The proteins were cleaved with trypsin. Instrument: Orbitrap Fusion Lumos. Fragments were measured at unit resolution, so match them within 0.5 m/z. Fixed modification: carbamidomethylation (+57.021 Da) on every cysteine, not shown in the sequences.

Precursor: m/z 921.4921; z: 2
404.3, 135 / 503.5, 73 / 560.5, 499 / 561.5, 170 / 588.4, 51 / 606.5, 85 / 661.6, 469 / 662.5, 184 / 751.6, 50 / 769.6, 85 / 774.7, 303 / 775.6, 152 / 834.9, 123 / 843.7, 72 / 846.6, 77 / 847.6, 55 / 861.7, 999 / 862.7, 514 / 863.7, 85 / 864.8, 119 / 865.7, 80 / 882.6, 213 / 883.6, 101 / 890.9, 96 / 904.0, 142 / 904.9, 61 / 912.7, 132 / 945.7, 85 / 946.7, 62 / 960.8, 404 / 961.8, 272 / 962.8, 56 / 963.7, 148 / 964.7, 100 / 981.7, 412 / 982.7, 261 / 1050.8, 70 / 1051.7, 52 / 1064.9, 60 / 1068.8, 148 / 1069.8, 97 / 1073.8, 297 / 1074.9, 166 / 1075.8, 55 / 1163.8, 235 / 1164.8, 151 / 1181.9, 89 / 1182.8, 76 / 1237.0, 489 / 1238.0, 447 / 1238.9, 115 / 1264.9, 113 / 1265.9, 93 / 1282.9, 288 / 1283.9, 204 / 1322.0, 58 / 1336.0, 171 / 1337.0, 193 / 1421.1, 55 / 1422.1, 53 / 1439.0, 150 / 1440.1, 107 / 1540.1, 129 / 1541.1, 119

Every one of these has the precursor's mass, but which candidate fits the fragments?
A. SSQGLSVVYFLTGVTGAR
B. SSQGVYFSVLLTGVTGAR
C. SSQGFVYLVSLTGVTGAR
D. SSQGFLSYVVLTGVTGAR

C, namely SSQGFVYLVSLTGVTGAR. The counts of b and y ions that match are 11 for A, 13 for B, 20 for C and 12 for D.

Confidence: almost certain, 99%
Peak identities: y9 at 861.7 | y9 13C at 862.7 | y6 at 560.5 | y12 at 1237.0 | y7 at 661.6 | y12 13C at 1238.0 | b9 at 981.7 | y10 at 960.8 | y8 at 774.7 | y11 at 1073.8 | b12 at 1282.9 | y10 13C at 961.8 | b9 13C at 982.7 | b11-H2O at 1163.8 | b8 at 882.6 | b12 13C at 1283.9 | y7 13C at 662.5 | y13 at 1336.0 | y6 13C at 561.5 | y11 13C at 1074.9 | y8 13C at 775.6 | b14 at 1439.0 | b10 at 1068.8 | b9-H2O at 963.7 | y4 at 404.3 | p-H2O²⁺ at 912.7 | y15 or b15 at 1540.1 | y16²⁺ at 834.9 | b8-H2O at 864.8 | b12-H2O at 1264.9 | b14 13C at 1440.1 | b8 13C at 883.6 | b10 13C at 1069.8 | b11 at 1181.9 | b6 at 606.5 | b7 at 769.6 | b11 13C at 1182.8 | y5 at 503.5 | y9-H2O at 843.7 | b10-H2O at 1050.8 | b13-H2O at 1322.0 | b14-H2O at 1421.1 | b6-H2O at 588.4 | b7-H2O at 751.6